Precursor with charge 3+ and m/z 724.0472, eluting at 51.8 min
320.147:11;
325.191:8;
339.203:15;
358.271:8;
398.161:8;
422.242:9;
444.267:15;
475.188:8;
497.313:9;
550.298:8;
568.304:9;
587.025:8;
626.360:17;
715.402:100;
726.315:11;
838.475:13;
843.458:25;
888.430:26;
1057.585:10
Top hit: LKMADSGGQPQLTQPGKLTEA
Conf.: 90%
Mods: none
Monoisotopic mass: 2169.1100 Da
Precursor mass error: +4.5 ppm
Bonds covered: 6 of 20
Protein's organism: Camelus dromedarius
Matched peaks:
m/z 320.15: y(3)
m/z 339.20: int. PQL
m/z 444.27: b(4)
m/z 497.31: int. PGKLT
m/z 715.40: y(7)
m/z 843.46: y(8)
m/z 888.43: b(9)
m/z 1057.59: y(10)

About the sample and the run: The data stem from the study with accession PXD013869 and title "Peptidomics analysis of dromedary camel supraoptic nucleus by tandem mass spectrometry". Taxonomy: Camelus dromedarius. The sample: run type: fraction series; material: supraoptic nucleus; setting: winter; extract: aqueous 2,5-dihydroxybenzoic acid extract, C18 HPLC fraction. The peptides under study were measured in the absence of a protease digestion step. The spectra were recorded on impact HD.